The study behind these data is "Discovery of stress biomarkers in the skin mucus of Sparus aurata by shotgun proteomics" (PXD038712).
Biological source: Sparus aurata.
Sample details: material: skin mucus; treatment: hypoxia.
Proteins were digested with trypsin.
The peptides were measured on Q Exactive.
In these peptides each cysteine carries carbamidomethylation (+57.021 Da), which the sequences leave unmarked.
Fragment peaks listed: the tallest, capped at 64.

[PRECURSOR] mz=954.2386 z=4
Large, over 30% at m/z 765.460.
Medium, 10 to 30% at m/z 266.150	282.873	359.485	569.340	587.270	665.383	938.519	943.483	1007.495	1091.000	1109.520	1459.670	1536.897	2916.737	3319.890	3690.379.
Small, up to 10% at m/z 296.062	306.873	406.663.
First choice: QDWDQRQTIQCAVTHAAGNPPAVTFQKPVPPISR
How sure: tentative
Identified fragments: y5 (569.34), y7 (765.46), y14 (1536.90), y18++ (938.52), b19++ (1091.00), b6-NH3++ (406.66), int PPA (266.15)